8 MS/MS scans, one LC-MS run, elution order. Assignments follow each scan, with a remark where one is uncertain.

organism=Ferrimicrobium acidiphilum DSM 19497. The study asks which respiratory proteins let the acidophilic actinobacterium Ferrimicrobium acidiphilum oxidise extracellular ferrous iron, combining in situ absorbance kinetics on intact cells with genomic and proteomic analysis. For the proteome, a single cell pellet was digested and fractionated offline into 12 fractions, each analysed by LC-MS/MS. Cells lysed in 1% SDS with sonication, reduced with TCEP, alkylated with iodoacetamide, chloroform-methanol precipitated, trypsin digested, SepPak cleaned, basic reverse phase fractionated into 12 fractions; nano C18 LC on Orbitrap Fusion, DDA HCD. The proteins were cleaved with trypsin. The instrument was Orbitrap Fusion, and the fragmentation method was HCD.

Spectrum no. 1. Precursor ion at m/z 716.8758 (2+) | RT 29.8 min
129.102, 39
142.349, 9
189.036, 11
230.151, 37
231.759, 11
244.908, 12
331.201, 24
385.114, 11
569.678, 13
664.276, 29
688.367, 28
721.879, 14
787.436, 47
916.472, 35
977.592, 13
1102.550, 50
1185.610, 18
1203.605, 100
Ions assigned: 1203.605 = y10+; 1102.550 = y9+; 787.436 = y7+; 230.151 = b2+; 916.472 = y8+; 688.367 = y6+; 331.201 = b3+
First choice: TKTWQ(+0.98)VALQ(+0.98)EAR, 0.90

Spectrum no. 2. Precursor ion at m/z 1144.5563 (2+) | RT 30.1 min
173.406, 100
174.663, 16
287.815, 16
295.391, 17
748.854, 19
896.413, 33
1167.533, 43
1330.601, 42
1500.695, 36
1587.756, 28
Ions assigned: 1167.533 = y12+; 1330.601 = y13+; 1500.695 = y15+; 896.413 = y9+; 1587.756 = y16+
First choice: IINTTSASGIYGN(+0.98)VGQ(+0.98)SNYGAAK, 0.30; else IINTTSASGIYGN(+0.98)VGQSN(+0.98)YGAAK, 0.25; else none of these, 0.45
Positional isomers that this scan does not fully resolve.

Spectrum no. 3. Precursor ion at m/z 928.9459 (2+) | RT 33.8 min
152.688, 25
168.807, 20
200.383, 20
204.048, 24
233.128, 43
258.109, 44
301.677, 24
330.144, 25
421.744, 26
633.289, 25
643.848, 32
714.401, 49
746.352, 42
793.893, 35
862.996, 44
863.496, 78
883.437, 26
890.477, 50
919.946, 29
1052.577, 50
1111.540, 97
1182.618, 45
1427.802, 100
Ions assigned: 1111.540 = b10+; 746.352 = y7+; 793.893 = b15-H2O++; 919.946 = parent-H2O++; 883.437 = b8+; 633.289 = b6+
First choice: SDVTMVLHLDPATHSAY, 0.60; else none of these, 0.40

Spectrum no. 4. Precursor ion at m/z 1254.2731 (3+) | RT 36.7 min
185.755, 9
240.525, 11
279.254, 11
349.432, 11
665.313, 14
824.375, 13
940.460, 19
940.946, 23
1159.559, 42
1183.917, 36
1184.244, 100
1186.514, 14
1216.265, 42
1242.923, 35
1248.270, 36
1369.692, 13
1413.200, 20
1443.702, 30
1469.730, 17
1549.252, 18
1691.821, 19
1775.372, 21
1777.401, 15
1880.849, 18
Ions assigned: 1184.244 = y35+++ iso1; 1159.559 = b23++; 1216.265 = y36+++; 1183.917 = y35+++; 1248.270 = parent-H2O+++; 1443.702 = y14+; 1775.372 = y35++; 940.460 = y18++; 665.313 = y7+; 824.375 = b8+
First choice: NPPAGSYHLGTIAMANTGKPHSN(+0.98)GSQFFIVSGTSGEK, 0.60; else none of these, 0.40

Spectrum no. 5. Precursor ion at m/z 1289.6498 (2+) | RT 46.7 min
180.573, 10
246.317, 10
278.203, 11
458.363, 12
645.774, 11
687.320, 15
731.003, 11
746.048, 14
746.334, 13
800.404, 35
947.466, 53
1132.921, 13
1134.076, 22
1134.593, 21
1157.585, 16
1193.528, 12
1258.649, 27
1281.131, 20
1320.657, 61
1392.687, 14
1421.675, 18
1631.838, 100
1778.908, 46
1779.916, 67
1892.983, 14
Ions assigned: 1631.838 = y15+; 1779.916 = y16+ iso1; 1320.657 = y12+; 947.466 = b9+; 1778.908 = y16+; 800.404 = b8+; 1258.649 = b12+; 1281.131 = parent-NH3++; 1157.585 = b11+; 687.320 = b7+
First choice: PGASPNYIFPLTPSTNFSVDNLAR, 0.60; else none of these, 0.40

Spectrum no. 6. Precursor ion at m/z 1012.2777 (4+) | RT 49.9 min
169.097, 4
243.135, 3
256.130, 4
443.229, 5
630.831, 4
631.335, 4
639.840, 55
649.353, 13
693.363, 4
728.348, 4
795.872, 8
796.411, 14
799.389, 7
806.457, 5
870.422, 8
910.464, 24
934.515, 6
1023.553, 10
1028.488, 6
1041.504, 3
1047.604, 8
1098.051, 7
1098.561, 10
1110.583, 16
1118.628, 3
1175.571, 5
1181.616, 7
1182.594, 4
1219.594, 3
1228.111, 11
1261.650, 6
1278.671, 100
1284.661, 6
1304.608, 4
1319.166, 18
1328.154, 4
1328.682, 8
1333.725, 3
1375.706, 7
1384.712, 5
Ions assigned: 1278.671 = y13+; 639.840 = y13++; 910.464 = y9+; 1319.166 = b25-H2O++; 1110.583 = y11+; 796.411 = y8+; 649.353 = y7+; 1228.111 = b23++; 1098.561 = b21++ iso1; 1023.553 = y10+; 870.422 = b9+; 1181.616 = y12+; 1098.051 = b21++; 799.389 = b8+; 1375.706 = b26-H2O++; 1261.650 = y13-NH3+; 1028.488 = b11+; 1284.661 = b24++; 1384.712 = b26++; 1175.571 = b12+; 631.335 = y7-H2O+; 630.831 = y13-H2O++; 728.348 = b7+; 1328.154 = b25++; 256.130 = int PAS; 1304.608 = b13+; 169.097 = int PA; 1219.594 = b23-NH3++; 243.135 = b2+; 1041.504 = b20++
First choice: LEAGQ(+0.98)LDAASAFESQAIQLHLPYISLPASINFGSSSLAK, 0.90

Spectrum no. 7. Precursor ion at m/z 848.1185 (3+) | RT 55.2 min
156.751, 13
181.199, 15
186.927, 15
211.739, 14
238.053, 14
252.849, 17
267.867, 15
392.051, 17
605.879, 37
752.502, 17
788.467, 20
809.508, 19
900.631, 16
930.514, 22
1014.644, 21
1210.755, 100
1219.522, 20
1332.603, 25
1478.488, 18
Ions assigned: 1210.755 = y11+; 605.879 = y11++; 1332.603 = b14+; 1014.644 = y9+; 788.467 = y7+; 1219.522 = b13+
First choice: TN(+0.98)GQQ(+0.98)GGTLSDTGLPVIILWTLGAK, 0.25; else TN(+0.98)GQ(+0.98)QGGTLSDTGLPVIILWTLGAK, 0.25; else none of these, 0.50
Positional isomers that this scan does not fully resolve.

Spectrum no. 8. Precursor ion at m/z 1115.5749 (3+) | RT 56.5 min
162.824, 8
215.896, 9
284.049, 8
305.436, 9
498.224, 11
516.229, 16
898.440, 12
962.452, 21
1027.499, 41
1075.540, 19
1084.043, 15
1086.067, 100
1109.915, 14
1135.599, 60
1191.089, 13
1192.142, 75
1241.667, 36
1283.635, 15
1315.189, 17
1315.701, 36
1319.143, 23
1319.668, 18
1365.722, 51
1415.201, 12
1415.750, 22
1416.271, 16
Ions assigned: 1086.067 = y20++; 1192.142 = y22++; 1135.599 = y21++; 1365.722 = y25++; 1241.667 = y23++; 1315.701 = y24++ iso1; 962.452 = b9+; 1075.540 = b10+; 1315.189 = y24++; 516.229 = b5+; 1109.915 = parent-NH3+++; 498.224 = b5-H2O+
First choice: SIADEVTM(+15.99)VIVPDLVTAATRPDGTIDLAMWK, 0.60; else none of these, 0.40